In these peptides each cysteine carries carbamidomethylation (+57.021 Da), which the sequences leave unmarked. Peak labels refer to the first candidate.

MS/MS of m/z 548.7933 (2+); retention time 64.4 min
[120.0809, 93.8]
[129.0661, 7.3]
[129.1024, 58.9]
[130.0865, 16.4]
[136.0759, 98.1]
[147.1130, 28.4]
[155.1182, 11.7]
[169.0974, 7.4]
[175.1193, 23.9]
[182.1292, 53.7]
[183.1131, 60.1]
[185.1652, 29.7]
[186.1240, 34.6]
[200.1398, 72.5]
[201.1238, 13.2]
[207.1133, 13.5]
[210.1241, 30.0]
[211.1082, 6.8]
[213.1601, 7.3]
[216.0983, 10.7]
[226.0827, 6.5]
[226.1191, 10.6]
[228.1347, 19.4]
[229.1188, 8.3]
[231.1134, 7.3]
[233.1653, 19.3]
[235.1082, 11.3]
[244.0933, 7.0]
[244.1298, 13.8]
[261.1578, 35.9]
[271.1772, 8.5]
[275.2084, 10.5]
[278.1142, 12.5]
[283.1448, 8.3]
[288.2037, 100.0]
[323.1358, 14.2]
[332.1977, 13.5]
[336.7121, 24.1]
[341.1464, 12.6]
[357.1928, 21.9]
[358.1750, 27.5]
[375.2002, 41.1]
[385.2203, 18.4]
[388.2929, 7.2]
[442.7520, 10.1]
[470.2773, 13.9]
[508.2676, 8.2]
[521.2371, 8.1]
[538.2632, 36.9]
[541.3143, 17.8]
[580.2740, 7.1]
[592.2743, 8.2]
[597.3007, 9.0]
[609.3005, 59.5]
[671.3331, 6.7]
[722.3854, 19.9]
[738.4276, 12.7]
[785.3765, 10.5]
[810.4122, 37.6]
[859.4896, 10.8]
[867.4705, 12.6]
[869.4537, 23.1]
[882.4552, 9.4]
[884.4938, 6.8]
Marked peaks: 147.1130 = y1, 261.1578 = y2, 538.2632 = y4, 609.3005 = y5, 869.4537 = y7, 228.1347 = b2, 375.2002 = b3, 722.3854 = b6, 129.1024 = y1-H2O, 130.0865 = y1-NH3, 244.1298 = y2-NH3, 521.2371 = y4-NH3, 592.2743 = y5-NH3, 210.1241 = b2-H2O, 211.1082 = b2-NH3, 357.1928 = b3-H2O, 358.1750 = b3-NH3, 470.2773 = b4-H2O, 541.3143 = b5-H2O, 200.1398 = a2, 207.1133 = int. AY-CO, 235.1082 = int. AY, 278.1142 = int. YN, 332.1977 = int. FLA, 120.0809 = immonium F, 136.0759 = immonium Y
Top candidate: QVFLAYNNK (confidence 99%)
PTMs: none; Monoisotopic mass: 1095.5713 Da; Mass error: +0.7 ppm; Cleavages seen: 7 of 8; Protein match: YokE-like PH domain-containing protein (HMPREF0397_1572, D5RED7); Protein positions: 43-51; Organism: Fusobacterium nucleatum

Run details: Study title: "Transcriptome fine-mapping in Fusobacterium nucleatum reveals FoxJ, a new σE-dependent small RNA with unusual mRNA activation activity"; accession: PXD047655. The sample originates from Fusobacterium nucleatum subsp. nucleatum ATCC 23726. The protein sample was treated with trypsin for digestion. These are HCD spectra acquired on Orbitrap Fusion.